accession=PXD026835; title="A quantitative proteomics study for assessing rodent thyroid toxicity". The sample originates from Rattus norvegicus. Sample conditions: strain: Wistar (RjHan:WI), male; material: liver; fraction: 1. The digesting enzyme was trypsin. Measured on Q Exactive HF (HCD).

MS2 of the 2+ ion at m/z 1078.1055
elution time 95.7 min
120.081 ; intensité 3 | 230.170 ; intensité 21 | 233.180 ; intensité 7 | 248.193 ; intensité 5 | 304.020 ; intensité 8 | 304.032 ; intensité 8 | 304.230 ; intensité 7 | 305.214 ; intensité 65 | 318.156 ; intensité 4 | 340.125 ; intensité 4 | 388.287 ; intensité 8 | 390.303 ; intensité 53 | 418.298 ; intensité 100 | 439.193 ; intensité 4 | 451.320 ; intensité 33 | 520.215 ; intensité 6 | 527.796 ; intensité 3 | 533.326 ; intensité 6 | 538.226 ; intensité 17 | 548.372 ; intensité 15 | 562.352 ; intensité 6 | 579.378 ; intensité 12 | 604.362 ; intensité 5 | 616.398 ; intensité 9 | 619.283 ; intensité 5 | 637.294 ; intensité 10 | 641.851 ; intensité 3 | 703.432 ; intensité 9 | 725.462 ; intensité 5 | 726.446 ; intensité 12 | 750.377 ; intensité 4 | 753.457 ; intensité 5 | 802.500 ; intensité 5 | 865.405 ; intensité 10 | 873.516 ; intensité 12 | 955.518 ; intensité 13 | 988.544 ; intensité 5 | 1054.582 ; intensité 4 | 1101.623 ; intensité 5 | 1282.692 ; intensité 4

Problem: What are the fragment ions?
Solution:
120.081  immonium F
305.214  intact tag
340.125  internal-HSD
390.303  a1
418.298  b1
439.193  internal-HSDV
451.320  y1
527.796  b7++
538.226  internal-DFFQ
562.352  y2-NH3
579.378  y2
616.398  b3
637.294  internal-PTHSDV
641.851  b9++
725.462  a4
726.446  y3
753.457  b4
873.516  y4
955.518  b6
988.544  y5
1054.582  b7
1101.623  y6
1282.692  b9

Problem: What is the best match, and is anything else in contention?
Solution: [TMTpro]-LPTHSDVLDFFQK[TMTpro], 0.99

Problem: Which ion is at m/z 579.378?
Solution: It is y2 at m/z 579.378: the last 2 residues (QK), charge 1+.